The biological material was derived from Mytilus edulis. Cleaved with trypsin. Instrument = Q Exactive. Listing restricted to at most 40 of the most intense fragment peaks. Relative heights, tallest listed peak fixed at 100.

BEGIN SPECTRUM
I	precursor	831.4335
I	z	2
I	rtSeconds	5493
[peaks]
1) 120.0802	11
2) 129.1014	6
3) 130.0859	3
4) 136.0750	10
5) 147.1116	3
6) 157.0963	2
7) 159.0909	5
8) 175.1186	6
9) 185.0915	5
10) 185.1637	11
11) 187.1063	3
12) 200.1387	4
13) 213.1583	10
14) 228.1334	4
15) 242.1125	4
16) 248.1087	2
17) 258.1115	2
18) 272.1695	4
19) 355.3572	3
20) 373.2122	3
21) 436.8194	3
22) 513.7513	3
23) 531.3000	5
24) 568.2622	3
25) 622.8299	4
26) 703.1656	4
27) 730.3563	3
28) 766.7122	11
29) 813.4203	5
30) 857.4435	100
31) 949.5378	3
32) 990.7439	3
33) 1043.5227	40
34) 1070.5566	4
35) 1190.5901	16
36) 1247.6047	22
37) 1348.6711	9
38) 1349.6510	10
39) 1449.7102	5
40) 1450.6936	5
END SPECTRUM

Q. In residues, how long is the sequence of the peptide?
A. The peptide is 15 residues long.

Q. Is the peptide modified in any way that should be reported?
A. No, there is none to report.

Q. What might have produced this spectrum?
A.
* VLTTGFWPTQSATPR (very strong)

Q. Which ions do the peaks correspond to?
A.
- 120.0802: imm. F
- 159.0909: imm. W
- 175.1186: y1
- 185.1637: a2
- 213.1583: b2
- 272.1695: y2
- 373.2122: y3
- 513.7513: y9-NH3²⁺
- 857.4435: y8
- 1043.5227: y9
- 1190.5901: y10
- 1247.6047: y11
- 1348.6711: y12
- 1449.7102: y13

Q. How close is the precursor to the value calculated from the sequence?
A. Error -2.9 ppm vs. calculated m/z 831.4359.

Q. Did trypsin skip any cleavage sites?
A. None present.

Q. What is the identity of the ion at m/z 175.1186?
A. The identity of the m/z 175.1186 peak is y1: the last residue (R), charge 1+.

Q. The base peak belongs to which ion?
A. m/z 857.4435 is due to y8, that is, the last 8 residues (PTQSATPR), charge 1+.